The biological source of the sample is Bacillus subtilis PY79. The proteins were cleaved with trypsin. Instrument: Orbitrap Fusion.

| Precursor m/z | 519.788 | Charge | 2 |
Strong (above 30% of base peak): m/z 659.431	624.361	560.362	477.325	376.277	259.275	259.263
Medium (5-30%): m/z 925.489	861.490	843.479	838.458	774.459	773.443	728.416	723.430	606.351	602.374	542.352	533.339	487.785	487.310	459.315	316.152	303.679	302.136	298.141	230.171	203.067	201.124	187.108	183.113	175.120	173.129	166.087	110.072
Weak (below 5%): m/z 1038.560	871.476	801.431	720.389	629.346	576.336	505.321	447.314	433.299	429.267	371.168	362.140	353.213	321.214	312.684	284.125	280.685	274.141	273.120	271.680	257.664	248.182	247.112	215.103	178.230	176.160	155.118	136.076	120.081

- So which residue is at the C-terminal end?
  K = lysine.

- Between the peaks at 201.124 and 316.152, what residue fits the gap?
  Observed 115.028, residue mass 115.027, matched to aspartate (D).

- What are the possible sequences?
  ISDVM[+15.9949]TK[+229.1629] 0.99

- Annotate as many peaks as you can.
  477.325: y2, 560.362: y3-CH4SO, 376.277: y1, 624.361: y3, 659.431: y4-CH4SO, 316.152: b3, 230.171: whole tag, 459.315: y2-H2O, 861.490: y6-CH4SO, 298.141: b3-H2O, 774.459: y5-CH4SO, 302.136: int. SDV, 173.129: a2, 201.124: b2, 606.351: y3-H2O, 925.489: y6, 723.430: y4, 838.458: y5, 183.113: b2-H2O, 362.140: int. DVM[+15.9949], 353.213: y4-H2O++, 284.125: int. SDV-H2O

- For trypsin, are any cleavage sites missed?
  Missed sites: 0.

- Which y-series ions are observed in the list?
  y1, y2, y3, y4, y5 and y6.